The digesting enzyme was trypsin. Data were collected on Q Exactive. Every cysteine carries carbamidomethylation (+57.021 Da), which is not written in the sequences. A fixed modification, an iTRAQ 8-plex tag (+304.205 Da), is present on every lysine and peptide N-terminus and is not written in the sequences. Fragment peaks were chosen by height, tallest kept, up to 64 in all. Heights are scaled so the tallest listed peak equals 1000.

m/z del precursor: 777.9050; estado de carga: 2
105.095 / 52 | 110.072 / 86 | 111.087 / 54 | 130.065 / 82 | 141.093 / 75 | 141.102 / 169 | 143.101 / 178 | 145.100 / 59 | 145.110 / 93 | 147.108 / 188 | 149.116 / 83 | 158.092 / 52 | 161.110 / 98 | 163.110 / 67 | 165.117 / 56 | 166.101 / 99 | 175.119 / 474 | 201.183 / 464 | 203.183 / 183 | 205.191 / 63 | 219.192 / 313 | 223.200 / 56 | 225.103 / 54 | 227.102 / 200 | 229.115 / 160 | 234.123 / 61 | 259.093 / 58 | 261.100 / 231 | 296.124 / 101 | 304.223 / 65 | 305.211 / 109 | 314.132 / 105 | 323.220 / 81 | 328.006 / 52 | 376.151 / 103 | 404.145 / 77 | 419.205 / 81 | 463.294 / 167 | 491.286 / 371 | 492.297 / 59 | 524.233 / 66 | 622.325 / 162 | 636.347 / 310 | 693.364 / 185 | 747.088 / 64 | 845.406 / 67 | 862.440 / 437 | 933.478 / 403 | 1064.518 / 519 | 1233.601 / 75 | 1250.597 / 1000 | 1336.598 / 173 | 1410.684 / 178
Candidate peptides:
1. WMAPESINFR [99%]
PTMs: only the fixed ones; Theoretical neutral mass: 1553.7967 Da; Mass error: -0.8 ppm
Fragment assignments:
158.09  y1-NH3
175.12  y1
296.12  int(PES-H2O)
305.21  whole tag
314.13  int(PES)
419.21  y3-NH3
463.29  a1
491.29  b1
622.33  b2
636.35  y5
693.36  b3
845.41  y7-NH3
862.44  y7
933.48  y8
1064.52  y9
1233.60  b8